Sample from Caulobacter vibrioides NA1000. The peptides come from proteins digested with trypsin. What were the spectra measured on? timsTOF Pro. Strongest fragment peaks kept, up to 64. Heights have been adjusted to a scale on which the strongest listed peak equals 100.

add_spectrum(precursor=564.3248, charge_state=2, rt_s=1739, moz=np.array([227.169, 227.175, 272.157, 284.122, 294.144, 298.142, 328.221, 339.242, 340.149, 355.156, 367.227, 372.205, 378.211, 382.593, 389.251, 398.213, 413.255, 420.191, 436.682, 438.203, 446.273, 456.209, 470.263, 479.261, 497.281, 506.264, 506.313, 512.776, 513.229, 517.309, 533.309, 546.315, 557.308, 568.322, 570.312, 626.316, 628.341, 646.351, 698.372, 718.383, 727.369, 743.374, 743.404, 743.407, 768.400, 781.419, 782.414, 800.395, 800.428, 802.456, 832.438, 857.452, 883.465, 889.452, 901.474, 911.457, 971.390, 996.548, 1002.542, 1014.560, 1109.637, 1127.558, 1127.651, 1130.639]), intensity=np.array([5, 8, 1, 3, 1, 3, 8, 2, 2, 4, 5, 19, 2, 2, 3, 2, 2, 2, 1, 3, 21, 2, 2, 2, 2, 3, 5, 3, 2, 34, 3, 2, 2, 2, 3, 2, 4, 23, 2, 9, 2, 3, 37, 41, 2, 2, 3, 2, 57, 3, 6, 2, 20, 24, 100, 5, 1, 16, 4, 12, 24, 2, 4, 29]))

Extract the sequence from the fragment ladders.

The precursor sits at m/z 564.3248 with charge 2+, so the neutral mass is 1126.635 Da.

From the C-terminus, the y series, with water plus one proton (19.018) as its origin:
y? 389.251: +370.233 = a stretch that the mass alone does not identify
y? 446.273: +57.022 = G
y? 517.309: +71.036 = A
y? 646.351: +129.042 = E
y? 743.404: +97.053 = P
y? 800.428: +57.024 = G
y? 901.474: +101.046 = T
y? 1014.560: +113.086 = L/I
From the last y ion to the intact peptide (MH+): 113.08 = L/I

b series from the N-terminal end, starting value H+ (1.007):
b2 227.175: +226.168 = maybe L/I + L/I
b3 328.221: +101.046 = T

These singly charged ions give only part of the sequence: LLTGPEAG[370.233 Da]. I and L are not distinguished.

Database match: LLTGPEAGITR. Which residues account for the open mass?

The gap of 370.233 is ITR, calculated 370.233.
Whole peptide: calculated 1126.635 Da, measured 1126.635.

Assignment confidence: 0.99
Ions assigned: b2 227.175 | int(GPE) 284.122 | int(PEA) 298.142 | b3 328.221 | y7^2 372.205 | y3 389.251 | y4 446.273 | y5 517.309 | y6-H2O 628.341 | y6 646.351 | y7 743.404 | y8-H2O 782.414 | y8 800.428 | y9-H2O 883.465 | y9 901.474 | y10-H2O 996.548 | y10 1014.560